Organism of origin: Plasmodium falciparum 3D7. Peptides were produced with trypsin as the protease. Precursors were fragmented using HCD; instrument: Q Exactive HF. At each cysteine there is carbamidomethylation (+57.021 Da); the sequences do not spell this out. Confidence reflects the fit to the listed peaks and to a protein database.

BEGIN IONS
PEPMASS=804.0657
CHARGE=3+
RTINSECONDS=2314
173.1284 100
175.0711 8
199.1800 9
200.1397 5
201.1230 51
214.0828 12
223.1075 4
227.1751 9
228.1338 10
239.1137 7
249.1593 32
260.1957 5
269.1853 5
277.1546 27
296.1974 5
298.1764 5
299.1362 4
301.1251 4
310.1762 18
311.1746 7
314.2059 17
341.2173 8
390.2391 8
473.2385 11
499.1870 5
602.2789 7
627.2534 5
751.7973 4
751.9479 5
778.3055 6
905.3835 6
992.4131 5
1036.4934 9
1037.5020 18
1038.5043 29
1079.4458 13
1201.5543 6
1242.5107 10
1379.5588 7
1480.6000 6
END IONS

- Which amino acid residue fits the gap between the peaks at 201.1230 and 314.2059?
  That is a gap of 113.0829, so it matches leucine or isoleucine (L/I) (residue mass 113.0841).

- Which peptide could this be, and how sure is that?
  - SILYLLNLTHYSSSTDEYYK (confidence 0.99)

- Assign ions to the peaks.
    310.1762 y_2+
  473.2385 y_3+
  602.2789 y_4+
  905.3835 y_7+
  992.4131 y_8+
  1079.4458 y_9+
  1242.5107 y_10+
  1379.5588 y_11+
  1480.6000 y_12+
  201.1230 b_2+
  314.2059 b_3+
  296.1974 b_3-H2O+
  173.1284 a_2+
  175.0711 internal SS
  199.1800 internal IL-CO
  200.1397 internal LN-CO
  227.1751 internal IL
  228.1338 internal LN
  239.1137 internal TH
  249.1593 internal LY-CO
  277.1546 internal LY
  341.2173 internal LLN
  390.2391 internal ILY

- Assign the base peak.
  m/z 173.1284: a_2+, the first 2 residues (SI), charge 1+, minus CO.